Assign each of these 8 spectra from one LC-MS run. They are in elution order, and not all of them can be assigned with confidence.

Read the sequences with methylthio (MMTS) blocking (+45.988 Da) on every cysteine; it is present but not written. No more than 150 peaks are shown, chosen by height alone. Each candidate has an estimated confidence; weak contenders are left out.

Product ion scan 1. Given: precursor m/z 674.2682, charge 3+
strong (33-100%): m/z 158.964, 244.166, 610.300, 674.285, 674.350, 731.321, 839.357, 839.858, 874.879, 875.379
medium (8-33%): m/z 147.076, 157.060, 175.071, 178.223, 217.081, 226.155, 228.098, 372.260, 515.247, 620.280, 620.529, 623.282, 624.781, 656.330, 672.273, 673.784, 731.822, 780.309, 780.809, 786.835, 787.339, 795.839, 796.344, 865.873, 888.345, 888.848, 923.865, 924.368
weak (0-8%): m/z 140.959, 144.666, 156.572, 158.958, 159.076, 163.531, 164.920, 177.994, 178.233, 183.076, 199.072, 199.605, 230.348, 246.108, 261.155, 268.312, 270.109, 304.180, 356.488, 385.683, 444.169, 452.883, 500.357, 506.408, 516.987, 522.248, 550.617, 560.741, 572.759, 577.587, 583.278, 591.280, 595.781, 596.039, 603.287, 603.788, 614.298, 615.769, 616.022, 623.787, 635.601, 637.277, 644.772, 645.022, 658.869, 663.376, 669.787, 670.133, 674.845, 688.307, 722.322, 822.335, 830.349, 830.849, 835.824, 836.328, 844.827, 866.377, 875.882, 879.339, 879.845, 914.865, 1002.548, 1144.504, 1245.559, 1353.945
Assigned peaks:
m/z 147.076: a2
m/z 157.060: b2-H2O
m/z 159.076: int(SA)
m/z 175.071: b2
m/z 199.072: int(SE-H2O)
m/z 217.081: int(SE)
m/z 226.155: y2-H2O
m/z 228.098: b3-H2O
m/z 244.166: y2
m/z 246.108: b3
m/z 372.260: y3
m/z 444.169: b5-H2O
m/z 500.357: y4
m/z 515.247: y9-H3PO4++
m/z 572.759: y10-H3PO4++
m/z 623.282: y11-H3PO4++
m/z 623.787: y11-H3PO4++ iso1
m/z 672.273: y11++
m/z 731.321: y13-H3PO4++
m/z 731.822: y13-H3PO4++ iso1
m/z 780.309: y13++
m/z 780.809: y13++ iso1
m/z 795.839: y14-H3PO4++
m/z 796.344: y14-H3PO4++ iso1
m/z 835.824: y14-H2O++
m/z 836.328: y14-H2O++ iso1
m/z 839.357: y15-H3PO4++
m/z 839.858: y15-H3PO4++ iso1
m/z 844.827: y14++
m/z 874.879: y16-H3PO4++
m/z 875.379: y16-H3PO4++ iso1
m/z 875.882: y16-H3PO4++ iso2
m/z 879.339: y15-H2O++
m/z 879.845: y15-H2O++ iso1
m/z 888.345: y15++
m/z 888.848: y15++ iso1
m/z 914.865: y16-H2O++
m/z 923.865: y16++
m/z 924.368: y16++ iso1
m/z 1144.504: y10-H3PO4
m/z 1245.559: y11-H3PO4
Leading candidate: SSASESETDDS[+79.9663]DDDKKPK 0.95
Protein: Chromodomain-helicase-DNA-binding protein 2 (Chd2, E9PZM4)
Protein positions: 1098-1115
Protein's organism: Mus musculus
Measured neutral mass: 2019.783 Da

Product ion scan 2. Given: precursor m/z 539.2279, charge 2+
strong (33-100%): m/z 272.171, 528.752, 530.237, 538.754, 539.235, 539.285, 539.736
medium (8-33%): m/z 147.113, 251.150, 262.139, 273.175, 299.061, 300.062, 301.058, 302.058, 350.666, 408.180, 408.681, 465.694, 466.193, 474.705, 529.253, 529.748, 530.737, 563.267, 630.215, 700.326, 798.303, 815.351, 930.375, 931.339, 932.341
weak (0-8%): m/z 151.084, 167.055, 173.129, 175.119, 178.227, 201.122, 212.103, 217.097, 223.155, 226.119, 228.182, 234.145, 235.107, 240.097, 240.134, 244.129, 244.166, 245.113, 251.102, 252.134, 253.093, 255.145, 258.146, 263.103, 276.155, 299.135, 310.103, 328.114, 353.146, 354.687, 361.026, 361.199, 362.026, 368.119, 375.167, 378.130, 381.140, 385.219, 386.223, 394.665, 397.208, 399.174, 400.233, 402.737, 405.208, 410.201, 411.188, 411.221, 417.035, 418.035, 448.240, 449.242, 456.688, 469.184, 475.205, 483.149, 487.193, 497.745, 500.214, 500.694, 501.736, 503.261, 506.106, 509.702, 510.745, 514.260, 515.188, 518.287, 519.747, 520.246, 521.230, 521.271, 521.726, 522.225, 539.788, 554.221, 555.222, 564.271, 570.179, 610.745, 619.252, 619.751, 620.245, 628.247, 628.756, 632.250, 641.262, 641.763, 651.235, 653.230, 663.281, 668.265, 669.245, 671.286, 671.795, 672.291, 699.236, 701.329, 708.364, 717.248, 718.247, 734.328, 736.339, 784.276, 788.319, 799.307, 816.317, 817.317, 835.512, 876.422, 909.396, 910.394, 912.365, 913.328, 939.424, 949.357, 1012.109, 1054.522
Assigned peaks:
m/z 147.113: y1
m/z 235.107: a2
m/z 244.129: y2-H2O
m/z 245.113: y2-NH3
m/z 262.139: y2
m/z 263.103: b2
m/z 350.666: y6++
m/z 368.119: int(DDH)
m/z 378.130: b3
m/z 399.174: y7-H2O++
m/z 408.180: y7++
m/z 408.681: y7++ iso1
m/z 448.240: y4
m/z 449.242: y4 iso1
m/z 456.688: y8-H2O++
m/z 465.694: y8++
m/z 466.193: y8++ iso1
m/z 483.149: int(DDHD)
m/z 487.193: a4
m/z 515.188: b4
m/z 563.267: y5
m/z 564.271: y5 iso1
m/z 630.215: b5
m/z 699.236: b6-H2O
m/z 700.326: y6
m/z 701.329: y6 iso1
m/z 717.248: b6
m/z 718.247: b6 iso1
m/z 788.319: a7
m/z 798.303: b7-H2O
m/z 799.307: b7-H2O iso1
m/z 815.351: y7
m/z 816.317: b7
m/z 817.317: b7 iso1
m/z 912.365: y8-H2O
m/z 913.328: b8-H2O
m/z 930.375: y8
m/z 931.339: b8
m/z 932.341: b8 iso1
Leading candidate: FDDHDSVDK 0.99
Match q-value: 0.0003
Measured neutral mass: 1076.441 Da

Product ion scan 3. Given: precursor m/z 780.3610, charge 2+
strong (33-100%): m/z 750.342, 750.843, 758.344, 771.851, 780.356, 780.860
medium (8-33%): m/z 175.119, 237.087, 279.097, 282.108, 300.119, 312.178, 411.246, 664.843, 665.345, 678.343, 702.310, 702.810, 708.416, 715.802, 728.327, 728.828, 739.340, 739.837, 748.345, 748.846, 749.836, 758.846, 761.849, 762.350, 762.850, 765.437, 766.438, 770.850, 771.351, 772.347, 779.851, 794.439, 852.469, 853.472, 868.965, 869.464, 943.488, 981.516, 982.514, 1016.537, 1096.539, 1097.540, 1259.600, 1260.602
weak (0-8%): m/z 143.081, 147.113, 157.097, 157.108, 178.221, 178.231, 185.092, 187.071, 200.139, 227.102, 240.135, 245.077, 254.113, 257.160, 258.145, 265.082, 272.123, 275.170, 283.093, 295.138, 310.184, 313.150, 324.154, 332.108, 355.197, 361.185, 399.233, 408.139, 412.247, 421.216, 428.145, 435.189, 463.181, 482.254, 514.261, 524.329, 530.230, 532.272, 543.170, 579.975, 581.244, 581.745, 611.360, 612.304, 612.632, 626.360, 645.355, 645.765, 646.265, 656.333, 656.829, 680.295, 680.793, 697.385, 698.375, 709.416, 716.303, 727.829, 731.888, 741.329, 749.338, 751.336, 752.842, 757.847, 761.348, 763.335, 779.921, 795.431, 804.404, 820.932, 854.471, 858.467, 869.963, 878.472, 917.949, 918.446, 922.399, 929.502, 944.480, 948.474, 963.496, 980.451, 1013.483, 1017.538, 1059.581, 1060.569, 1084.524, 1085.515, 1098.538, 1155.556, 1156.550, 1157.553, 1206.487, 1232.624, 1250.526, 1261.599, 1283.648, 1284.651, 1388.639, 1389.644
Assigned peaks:
m/z 147.113: y1
m/z 257.160: y2-H2O
m/z 258.145: y2-NH3
m/z 275.170: y2
m/z 300.119: a3
m/z 514.261: y5-H2O
m/z 532.272: y5
m/z 645.355: y6
m/z 656.333: y13-H2O++
m/z 656.829: y13-NH3++
m/z 771.351: precursor-H2O++
m/z 771.851: precursor-NH3++
m/z 772.347: precursor-NH3++ iso1
m/z 858.467: y8
m/z 929.502: y9
m/z 1016.537: y10
m/z 1017.538: y10 iso1
Leading candidate: DDPSQ[+0.9840]SANVLGEAQK 0.70
Measured neutral mass: 1558.707 Da

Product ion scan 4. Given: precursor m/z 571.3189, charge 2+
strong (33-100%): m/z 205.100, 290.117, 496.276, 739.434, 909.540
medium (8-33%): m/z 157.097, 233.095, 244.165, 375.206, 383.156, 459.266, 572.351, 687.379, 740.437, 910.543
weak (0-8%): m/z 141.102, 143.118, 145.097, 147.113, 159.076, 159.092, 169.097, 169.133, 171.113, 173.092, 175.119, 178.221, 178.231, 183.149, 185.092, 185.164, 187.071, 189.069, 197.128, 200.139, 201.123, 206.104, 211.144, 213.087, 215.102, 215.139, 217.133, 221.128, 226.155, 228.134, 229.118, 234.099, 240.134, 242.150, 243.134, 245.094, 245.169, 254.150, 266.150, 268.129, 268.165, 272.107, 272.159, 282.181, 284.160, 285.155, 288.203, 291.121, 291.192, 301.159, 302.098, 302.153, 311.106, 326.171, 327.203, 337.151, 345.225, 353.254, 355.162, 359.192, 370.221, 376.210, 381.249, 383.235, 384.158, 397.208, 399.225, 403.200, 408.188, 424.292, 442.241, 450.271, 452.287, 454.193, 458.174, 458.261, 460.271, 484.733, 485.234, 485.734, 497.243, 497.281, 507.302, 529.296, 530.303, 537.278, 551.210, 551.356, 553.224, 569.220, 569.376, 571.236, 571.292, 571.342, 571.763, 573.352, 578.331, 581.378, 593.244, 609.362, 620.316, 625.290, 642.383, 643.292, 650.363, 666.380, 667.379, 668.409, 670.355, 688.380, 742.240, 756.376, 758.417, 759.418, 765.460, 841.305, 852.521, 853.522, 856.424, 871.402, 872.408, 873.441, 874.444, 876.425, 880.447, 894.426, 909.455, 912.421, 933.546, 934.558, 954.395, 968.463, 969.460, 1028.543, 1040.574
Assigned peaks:
m/z 143.118: int(GL-CO)
m/z 147.113: y1
m/z 171.113: int(GL)
m/z 183.149: int(LP-CO)
m/z 185.092: int(DP-CO)
m/z 189.069: int(MG)
m/z 205.100: a2
m/z 206.104: a2 iso1
m/z 211.144: int(LP)
m/z 213.087: int(DP)
m/z 215.102: int(VD)
m/z 226.155: y2-H2O
m/z 233.095: b2
m/z 234.099: b2 iso1
m/z 244.165: y2
m/z 245.169: y2 iso1
m/z 268.165: int(GLP)
m/z 272.107: b3-H2O
m/z 282.181: int(PLA)
m/z 290.117: b3
m/z 291.121: b3 iso1
m/z 302.153: int(MGL)
m/z 359.192: y3
m/z 370.221: y7++
m/z 375.206: a4
m/z 376.210: a4 iso1
m/z 381.249: int(GLPL)
m/z 399.225: int(LAVD)
m/z 403.200: b4
m/z 458.261: y4
m/z 496.276: int(PLAVD)
m/z 497.281: int(PLAVD) iso1
m/z 529.296: y5
m/z 530.303: y5 iso1
m/z 642.383: y6
m/z 739.434: y7
m/z 740.437: y7 iso1
m/z 852.521: y8
m/z 853.522: y8 iso1
m/z 909.540: y9
m/z 910.543: y9 iso1
m/z 1040.574: y10
Leading candidate: TMGLPLAVDPK 0.99
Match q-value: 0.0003
Protein: Nuclear receptor corepressor 2 (Ncor2, Q9WU42)
Protein positions: 1155-1165
Protein's organism: Mus musculus
Measured neutral mass: 1140.623 Da

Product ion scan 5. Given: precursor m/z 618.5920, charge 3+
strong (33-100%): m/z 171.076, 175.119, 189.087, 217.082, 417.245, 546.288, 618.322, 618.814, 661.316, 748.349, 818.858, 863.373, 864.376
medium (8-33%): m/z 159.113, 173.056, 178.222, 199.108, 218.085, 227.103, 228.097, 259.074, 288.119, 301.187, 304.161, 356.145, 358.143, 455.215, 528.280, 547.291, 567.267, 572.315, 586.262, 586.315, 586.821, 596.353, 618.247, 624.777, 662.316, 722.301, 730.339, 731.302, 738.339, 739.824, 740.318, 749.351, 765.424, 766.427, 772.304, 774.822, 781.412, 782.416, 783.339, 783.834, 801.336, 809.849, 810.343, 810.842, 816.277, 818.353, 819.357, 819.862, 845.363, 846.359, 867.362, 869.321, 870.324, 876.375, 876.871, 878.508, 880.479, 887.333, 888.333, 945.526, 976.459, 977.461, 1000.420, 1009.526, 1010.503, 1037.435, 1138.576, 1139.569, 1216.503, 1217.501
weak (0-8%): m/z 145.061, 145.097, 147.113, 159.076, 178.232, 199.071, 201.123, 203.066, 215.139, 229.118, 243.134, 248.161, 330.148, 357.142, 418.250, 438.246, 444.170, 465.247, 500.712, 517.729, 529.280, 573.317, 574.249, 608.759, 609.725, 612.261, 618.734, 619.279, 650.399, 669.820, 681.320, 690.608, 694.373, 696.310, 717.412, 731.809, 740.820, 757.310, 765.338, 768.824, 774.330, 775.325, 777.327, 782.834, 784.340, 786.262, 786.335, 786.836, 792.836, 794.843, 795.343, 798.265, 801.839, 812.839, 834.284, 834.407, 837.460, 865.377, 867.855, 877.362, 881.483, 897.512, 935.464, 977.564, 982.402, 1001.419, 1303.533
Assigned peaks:
m/z 175.119: y1
m/z 189.087: a2
m/z 199.071: b2-H2O
m/z 217.082: b2
m/z 218.085: b2 iso1
m/z 288.119: b3
m/z 304.161: y2
m/z 357.142: b4-H2O
m/z 417.245: y3
m/z 418.250: y3 iso1
m/z 444.170: y7++
m/z 500.712: y8++
m/z 528.280: y4-H2O
m/z 529.280: y4-H2O iso1
m/z 546.288: y4
m/z 547.291: y4 iso1
m/z 574.249: y9++
m/z 608.759: y10-H2O++
m/z 661.316: y5
m/z 662.316: y5 iso1
m/z 730.339: y6-H2O
m/z 731.302: y13-H2O++
m/z 731.809: y13-H2O++ iso1
m/z 748.349: y6
m/z 749.351: y6 iso1
m/z 774.822: y14-H2O++
m/z 775.325: y14-H2O++ iso1
m/z 869.321: y7-H2O
m/z 870.324: y7-H2O iso1
m/z 887.333: y7
m/z 888.333: y7 iso1
m/z 982.402: y8-H2O
m/z 1000.420: y8
m/z 1001.419: y8 iso1
m/z 1216.503: y10-H2O
m/z 1217.501: y10-NH3
m/z 1303.533: y11-H2O
Leading candidate: TDASSASSFLDSDELER with an aluminium ion in place of three protons (+23.958 Da); the site is not settled 0.90
Protein: RNA-binding protein 39 (Rbm39, Q8VH51)
Protein positions: 330-346
Protein's organism: Mus musculus
Measured neutral mass: 1852.754 Da

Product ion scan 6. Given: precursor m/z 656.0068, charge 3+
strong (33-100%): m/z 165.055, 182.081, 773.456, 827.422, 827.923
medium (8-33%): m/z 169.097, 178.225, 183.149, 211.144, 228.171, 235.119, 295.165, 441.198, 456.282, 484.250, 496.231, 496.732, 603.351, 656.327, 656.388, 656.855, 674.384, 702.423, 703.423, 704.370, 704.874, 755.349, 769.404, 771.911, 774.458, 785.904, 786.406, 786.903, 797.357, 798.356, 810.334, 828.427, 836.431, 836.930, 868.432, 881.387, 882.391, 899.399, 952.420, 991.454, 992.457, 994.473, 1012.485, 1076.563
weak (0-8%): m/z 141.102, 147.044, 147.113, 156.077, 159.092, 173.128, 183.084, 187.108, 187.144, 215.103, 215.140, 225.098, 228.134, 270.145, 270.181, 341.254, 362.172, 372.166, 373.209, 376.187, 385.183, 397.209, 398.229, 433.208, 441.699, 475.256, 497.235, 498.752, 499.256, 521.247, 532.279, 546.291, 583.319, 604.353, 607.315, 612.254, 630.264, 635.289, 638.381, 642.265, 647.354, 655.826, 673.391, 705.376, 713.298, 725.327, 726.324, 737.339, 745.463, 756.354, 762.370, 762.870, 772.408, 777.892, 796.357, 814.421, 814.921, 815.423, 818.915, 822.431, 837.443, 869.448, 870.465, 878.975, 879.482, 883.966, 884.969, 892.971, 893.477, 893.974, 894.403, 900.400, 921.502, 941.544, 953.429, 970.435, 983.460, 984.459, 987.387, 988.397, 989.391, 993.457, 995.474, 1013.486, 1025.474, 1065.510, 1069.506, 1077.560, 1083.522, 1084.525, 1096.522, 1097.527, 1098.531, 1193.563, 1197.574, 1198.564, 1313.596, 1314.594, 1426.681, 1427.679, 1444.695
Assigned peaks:
m/z 182.081: y1
m/z 183.084: y1 iso1
m/z 211.144: b2-NH3
m/z 228.171: b2
m/z 270.145: int(PAT)
m/z 295.165: y2
m/z 341.254: b3
m/z 362.172: int(DFV)
m/z 376.187: int(LDF)
m/z 433.208: int(DFVA)
m/z 456.282: b4
m/z 475.256: int(LDFV)
m/z 521.247: int(PATGGH)
m/z 603.351: b5
m/z 604.353: b5 iso1
m/z 647.354: b13++
m/z 702.423: b6
m/z 703.423: b6 iso1
m/z 704.370: b14++
m/z 704.874: b14++ iso1
m/z 705.376: b14++ iso2
m/z 745.463: a7
m/z 773.456: b7
m/z 774.458: b7 iso1
m/z 785.904: b15++
m/z 786.406: b15++ iso1
m/z 786.903: b15++ iso2
m/z 827.422: b16-H2O++
m/z 827.923: b16-H2O++ iso1
m/z 828.427: b16-H2O++ iso2
m/z 836.431: b16++
m/z 836.930: b16++ iso1
m/z 883.966: b17-H2O++
m/z 892.971: b17++
m/z 893.477: b17++ iso1
m/z 893.974: b17++ iso2
m/z 941.544: b9
m/z 1025.474: y9
m/z 1193.563: y11
Leading candidate: VKLDFVAPATGGHNYTLY 0.99
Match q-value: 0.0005
Protein: U5 small nuclear ribonucleoprotein 200 kDa helicase (Snrnp200, Q6P4T2)
Protein positions: 2090-2107
Protein's organism: Mus musculus
Measured neutral mass: 1964.999 Da

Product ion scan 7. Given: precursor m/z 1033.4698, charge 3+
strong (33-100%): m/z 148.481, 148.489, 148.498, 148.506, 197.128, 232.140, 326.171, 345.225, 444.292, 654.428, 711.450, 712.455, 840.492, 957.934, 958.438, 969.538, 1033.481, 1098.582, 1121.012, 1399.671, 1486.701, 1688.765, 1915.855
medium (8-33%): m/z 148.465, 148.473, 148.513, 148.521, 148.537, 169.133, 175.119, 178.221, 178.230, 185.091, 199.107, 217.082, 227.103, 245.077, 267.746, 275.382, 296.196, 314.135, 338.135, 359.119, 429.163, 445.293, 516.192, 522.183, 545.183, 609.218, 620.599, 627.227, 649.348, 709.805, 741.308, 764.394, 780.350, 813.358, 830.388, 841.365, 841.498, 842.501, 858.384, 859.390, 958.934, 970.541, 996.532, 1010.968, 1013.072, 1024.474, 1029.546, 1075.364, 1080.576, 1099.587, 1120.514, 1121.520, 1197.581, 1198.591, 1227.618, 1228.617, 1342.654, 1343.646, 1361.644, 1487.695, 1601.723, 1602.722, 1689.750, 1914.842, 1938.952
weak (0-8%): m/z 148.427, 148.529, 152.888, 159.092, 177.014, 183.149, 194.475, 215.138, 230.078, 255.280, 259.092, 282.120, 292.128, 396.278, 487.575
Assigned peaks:
m/z 175.119: y1
m/z 197.128: b2-H2O
m/z 199.107: int(EP-CO)
m/z 215.138: b2
m/z 217.082: int(ES)
m/z 227.103: int(EP)
m/z 230.078: int(ND)
m/z 232.140: y2
m/z 245.077: int(DE)
m/z 259.092: int(EE)
m/z 296.196: int(VPV)
m/z 314.135: int(PES)
m/z 326.171: int(EVP)
m/z 345.225: y3
m/z 359.119: int(END)
m/z 429.163: int(PESD)
m/z 444.292: y4
m/z 445.293: y4 iso1
m/z 516.192: int(PESDS)
m/z 654.428: y6
m/z 711.450: y7
m/z 712.455: y7 iso1
m/z 741.308: b7-H2O
m/z 830.388: a8
m/z 840.492: y8
m/z 841.365: b8-NH3
m/z 841.498: y8 iso1
m/z 842.501: y8 iso2
m/z 858.384: b8
m/z 859.390: b8 iso1
m/z 957.934: y18++
m/z 958.438: y18++ iso1
m/z 958.934: y18++ iso2
m/z 969.538: y9
m/z 970.541: y9 iso1
m/z 1080.576: y10-H2O
m/z 1098.582: y10
m/z 1099.587: y10 iso1
m/z 1120.514: y21++
m/z 1121.012: y21++ iso1
m/z 1121.520: y21++ iso2
m/z 1227.618: y11
m/z 1228.617: y11 iso1
m/z 1342.654: y12
m/z 1343.646: y12 iso1
m/z 1399.671: y13
m/z 1486.701: y14
m/z 1487.695: y14 iso1
m/z 1601.723: y15
m/z 1602.722: y15 iso1
m/z 1688.765: y16
m/z 1914.842: y18
m/z 1915.855: y18 iso1
Leading candidate: TIGENDEVPVEPESDSGDEEEEGPIVLGR at M+1 0.99
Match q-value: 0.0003
Protein: Probable ATP-dependent RNA helicase DDX27 (Ddx27, Q921N6)
Protein positions: 10-38
Protein's organism: Mus musculus
Measured neutral mass: 3097.388 Da (M+1 peak)

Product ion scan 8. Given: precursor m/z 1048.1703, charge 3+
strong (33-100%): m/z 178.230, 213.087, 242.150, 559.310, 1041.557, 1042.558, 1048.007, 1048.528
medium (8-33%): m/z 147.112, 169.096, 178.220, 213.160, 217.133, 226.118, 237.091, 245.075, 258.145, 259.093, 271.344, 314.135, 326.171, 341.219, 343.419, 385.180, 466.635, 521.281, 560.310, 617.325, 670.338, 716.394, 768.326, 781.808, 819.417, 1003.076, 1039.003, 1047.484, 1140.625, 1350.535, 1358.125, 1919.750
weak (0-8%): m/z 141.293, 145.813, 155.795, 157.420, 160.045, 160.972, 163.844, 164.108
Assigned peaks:
m/z 147.112: y1
m/z 242.150: b2
m/z 258.145: y2-NH3
m/z 326.171: int(PDI)
m/z 341.219: b3
m/z 521.281: y9++
m/z 617.325: y5
m/z 716.394: y6
m/z 1041.557: y9
m/z 1042.558: y9 iso1
m/z 1140.625: y10
Leading candidate: LQVVSESEEEGGADEEEALVPDIVNEVQK at M+1 0.90
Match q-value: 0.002
Protein: U3 small nucleolar RNA-associated protein 14 homolog A (Utp14a, Q640M1)
Protein positions: 337-365
Protein's organism: Mus musculus
Measured neutral mass: 3141.489 Da (M+1 peak)

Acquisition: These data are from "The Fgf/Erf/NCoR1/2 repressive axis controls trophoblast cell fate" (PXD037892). Sample: Mus musculus. Anti-FLAG M2 co-immunoprecipitation from nuclear extracts of Tbl1x-3xFlag trophoblast stem cells; on-bead trypsin/LysC digestion; nano RSLC coupled to Orbitrap Fusion Lumos or Q Exactive HF. The sample: strain: TSGFP trophoblast stem cell line; material: trophoblast stem cells; genotype: Tbl1x-3xFlag overexpression; treatment: PD0325901; dose: 3 µM; extract: anti-FLAG co-immunoprecipitation of nuclear extract, on-bead digest; method: Orbitrap Fusion Lumos. Digestion enzyme: trypsin. Which fragmentation method? HCD.